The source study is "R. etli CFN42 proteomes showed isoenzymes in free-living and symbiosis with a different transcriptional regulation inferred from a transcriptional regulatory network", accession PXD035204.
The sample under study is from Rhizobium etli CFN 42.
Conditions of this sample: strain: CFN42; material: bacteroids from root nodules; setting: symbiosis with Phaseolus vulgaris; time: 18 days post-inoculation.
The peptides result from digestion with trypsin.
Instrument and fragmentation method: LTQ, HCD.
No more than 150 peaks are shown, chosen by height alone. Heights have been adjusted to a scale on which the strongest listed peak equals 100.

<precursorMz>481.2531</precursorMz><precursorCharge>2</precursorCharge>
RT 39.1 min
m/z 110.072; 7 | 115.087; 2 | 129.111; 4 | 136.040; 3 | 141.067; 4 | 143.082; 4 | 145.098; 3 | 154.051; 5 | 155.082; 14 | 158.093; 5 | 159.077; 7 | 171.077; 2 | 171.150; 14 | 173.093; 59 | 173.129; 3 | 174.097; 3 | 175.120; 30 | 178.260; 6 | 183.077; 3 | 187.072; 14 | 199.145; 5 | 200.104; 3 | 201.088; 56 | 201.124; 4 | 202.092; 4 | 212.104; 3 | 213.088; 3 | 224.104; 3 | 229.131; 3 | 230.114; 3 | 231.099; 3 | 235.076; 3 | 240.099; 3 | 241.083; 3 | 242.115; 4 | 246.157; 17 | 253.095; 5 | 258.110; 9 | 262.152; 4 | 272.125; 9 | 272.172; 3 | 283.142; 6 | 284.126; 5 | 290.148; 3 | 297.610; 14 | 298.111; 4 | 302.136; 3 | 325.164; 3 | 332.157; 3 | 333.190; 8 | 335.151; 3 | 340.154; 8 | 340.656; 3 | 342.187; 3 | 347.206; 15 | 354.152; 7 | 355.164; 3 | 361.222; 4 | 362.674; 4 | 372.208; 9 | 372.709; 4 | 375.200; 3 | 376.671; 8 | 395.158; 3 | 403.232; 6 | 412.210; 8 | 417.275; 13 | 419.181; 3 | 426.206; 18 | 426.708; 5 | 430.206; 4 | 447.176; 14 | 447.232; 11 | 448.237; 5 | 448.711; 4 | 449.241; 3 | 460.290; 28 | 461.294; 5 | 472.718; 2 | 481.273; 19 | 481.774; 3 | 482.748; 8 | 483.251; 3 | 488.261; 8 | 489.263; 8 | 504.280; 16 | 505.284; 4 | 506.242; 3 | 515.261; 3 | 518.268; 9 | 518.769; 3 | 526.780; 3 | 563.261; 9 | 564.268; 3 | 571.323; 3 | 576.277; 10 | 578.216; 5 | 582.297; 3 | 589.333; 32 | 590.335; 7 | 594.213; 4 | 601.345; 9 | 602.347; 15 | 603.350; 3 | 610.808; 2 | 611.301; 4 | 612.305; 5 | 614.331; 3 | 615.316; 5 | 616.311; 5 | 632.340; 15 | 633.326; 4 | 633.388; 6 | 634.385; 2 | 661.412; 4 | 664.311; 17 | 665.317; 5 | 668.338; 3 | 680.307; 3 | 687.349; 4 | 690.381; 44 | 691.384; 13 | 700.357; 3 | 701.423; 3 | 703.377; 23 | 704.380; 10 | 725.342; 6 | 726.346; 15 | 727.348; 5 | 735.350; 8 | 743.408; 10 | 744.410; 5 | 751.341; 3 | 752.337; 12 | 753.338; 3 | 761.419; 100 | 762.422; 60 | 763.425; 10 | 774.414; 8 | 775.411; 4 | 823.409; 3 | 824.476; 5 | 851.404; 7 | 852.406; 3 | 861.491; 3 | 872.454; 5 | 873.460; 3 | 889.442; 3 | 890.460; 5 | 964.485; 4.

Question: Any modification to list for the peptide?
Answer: No, nothing to report.

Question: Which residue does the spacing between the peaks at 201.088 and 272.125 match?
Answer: Observed difference: 71.037. Matching residue: alanine (A). Residue mass: 71.037.

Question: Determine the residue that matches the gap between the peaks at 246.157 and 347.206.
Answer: Gap of 101.049 observed, consistent with residue mass 101.048 for threonine (T).

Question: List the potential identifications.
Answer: AEATELTAR (prob. 0.99)

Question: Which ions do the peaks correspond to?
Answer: 175.12 = y(1) | 246.16 = y(2) | 347.21 = y(3) | 460.29 = y(4) | 589.33 = y(5) | 690.38 = y(6) | 761.42 = y(7) | 890.46 = y(8) | 201.09 = b(2) | 272.13 = b(3) | 158.09 = y(1)-NH3 | 229.13 = y(2)-NH3 | 571.32 = y(5)-H2O | 743.41 = y(7)-H2O | 372.21 = y(7)-H2O(2+) | 872.45 = y(8)-H2O | 183.08 = b(2)-H2O | 355.16 = b(4)-H2O | 173.09 = a(2) | 213.09 = int(TE-H2O) | 231.10 = int(TE) | 284.13 = int(EAT-H2O) | 302.14 = int(EAT) | 174.10 = a(2) isotope | 202.09 = b(2) isotope | 372.71 = y(7)-H2O(2+) isotope | 461.29 = y(4) isotope | 590.34 = y(5) isotope | 691.38 = y(6) isotope | 744.41 = y(7)-H2O isotope | 762.42 = y(7) isotope | 763.43 = y(7) 2nd isotope | 873.46 = y(8)-H2O isotope

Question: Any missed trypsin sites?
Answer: No site was missed.